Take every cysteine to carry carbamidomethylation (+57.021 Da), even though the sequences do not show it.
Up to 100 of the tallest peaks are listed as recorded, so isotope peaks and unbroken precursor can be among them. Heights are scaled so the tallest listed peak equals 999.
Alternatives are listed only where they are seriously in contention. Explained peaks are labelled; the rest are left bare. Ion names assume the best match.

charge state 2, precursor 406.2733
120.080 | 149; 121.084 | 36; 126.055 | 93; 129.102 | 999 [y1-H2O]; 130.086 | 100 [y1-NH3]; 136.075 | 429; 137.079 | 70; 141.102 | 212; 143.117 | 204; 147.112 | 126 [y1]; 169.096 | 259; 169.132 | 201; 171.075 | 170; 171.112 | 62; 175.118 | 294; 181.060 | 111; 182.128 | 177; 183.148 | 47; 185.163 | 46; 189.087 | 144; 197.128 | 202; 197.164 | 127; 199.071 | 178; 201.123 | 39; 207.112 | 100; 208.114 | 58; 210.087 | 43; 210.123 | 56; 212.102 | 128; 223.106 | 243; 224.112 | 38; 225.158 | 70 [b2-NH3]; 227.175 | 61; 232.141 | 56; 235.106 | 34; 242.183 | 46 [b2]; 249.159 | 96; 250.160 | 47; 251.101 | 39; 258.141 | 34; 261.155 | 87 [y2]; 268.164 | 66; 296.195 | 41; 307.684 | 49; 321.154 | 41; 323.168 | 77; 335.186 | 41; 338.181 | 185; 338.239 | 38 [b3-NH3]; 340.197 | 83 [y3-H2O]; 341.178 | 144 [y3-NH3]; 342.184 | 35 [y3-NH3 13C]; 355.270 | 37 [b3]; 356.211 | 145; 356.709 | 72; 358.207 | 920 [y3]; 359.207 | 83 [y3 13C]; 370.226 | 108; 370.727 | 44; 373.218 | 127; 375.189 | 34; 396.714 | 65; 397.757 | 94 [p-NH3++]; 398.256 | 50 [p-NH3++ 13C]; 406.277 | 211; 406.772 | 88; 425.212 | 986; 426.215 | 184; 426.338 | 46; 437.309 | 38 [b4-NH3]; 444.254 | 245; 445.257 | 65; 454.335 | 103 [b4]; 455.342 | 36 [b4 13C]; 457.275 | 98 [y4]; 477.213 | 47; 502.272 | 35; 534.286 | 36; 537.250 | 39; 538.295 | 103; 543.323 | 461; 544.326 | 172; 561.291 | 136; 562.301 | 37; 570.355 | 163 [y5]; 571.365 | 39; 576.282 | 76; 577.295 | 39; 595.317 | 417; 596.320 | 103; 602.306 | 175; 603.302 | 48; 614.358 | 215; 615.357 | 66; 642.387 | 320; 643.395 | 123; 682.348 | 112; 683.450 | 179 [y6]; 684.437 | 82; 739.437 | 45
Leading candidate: KLLVPNK (99%)
PTMs: none; Molecular formula: C38H70N10O9; Bond coverage: 6 of 6; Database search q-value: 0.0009; Protein match: Vacuolar protein sorting-associated protein 29 (vps-29, Q86D99); Species: Caenorhabditis elegans; Measured neutral mass: 810.532 Da; Residues the ladder does not order: none

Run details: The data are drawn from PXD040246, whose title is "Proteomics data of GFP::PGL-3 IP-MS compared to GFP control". The sample was prepared from Caenorhabditis elegans. Recorded for this sample: material: embryos; treatment: heat stress (26 °C); extract: GFP-Trap immunoprecipitation. Proteins were digested with trypsin. Instrument: Orbitrap Exploris 480; fragmentation: HCD.